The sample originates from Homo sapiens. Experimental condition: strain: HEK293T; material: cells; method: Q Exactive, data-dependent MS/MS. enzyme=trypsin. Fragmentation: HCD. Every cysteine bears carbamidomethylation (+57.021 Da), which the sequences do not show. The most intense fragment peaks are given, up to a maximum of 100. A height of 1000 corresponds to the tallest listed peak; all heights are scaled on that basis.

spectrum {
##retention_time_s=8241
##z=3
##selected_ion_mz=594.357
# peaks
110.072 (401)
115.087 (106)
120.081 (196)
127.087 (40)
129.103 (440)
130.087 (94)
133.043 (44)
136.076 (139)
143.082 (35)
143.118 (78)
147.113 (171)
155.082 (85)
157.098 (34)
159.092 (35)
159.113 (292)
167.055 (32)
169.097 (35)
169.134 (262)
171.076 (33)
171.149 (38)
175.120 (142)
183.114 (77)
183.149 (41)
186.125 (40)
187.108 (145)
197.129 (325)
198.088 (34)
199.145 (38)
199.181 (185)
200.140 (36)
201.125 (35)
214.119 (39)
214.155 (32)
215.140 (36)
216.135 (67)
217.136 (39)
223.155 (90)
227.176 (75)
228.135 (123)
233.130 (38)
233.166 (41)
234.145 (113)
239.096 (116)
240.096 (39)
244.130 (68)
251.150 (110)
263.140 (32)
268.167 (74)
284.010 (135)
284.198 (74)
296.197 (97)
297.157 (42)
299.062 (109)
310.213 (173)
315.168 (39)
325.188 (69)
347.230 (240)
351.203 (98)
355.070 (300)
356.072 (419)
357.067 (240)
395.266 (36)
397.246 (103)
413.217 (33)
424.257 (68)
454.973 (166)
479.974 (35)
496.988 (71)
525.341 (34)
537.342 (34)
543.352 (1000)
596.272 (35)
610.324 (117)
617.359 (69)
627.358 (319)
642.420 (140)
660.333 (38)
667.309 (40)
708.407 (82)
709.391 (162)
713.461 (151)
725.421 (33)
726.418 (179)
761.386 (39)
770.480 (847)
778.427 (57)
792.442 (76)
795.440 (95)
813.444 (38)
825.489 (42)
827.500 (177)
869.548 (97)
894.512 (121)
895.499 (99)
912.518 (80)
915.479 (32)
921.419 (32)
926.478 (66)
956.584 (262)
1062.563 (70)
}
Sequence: QSSKPVVVSVGAVPVLSK
Posterior probability: 99%
Close rivals: none close
Formula: C80H141N21O24
Monoisotopic mass: 1780.0458 Da
Bond coverage: 10 of 17
Observed mass: 1780.049 Da
Fragment matches:
129.103	y1-H2O
130.087	y1-NH3
147.113	y1
198.088	b2-H2O
215.140	y4-NH3^2+
216.135	y2-H2O
228.135	VGA internal
234.145	y2
244.130	SVG internal
268.167	AVP internal
296.197	PVV internal
310.213	PVL internal
315.168	SVGA internal
325.188	GAVP internal
347.230	y3
395.266	PVVV internal
397.246	PVLS internal
413.217	b4-H2O
525.341	y5-H2O
543.352	y5
610.324	b6-NH3
642.420	y6
708.407	b7-H2O
709.391	b7-NH3
713.461	y7
726.418	b7
770.480	y8
825.489	b8
869.548	y9
894.512	b9-H2O
895.499	b9-NH3
912.518	b9
956.584	y10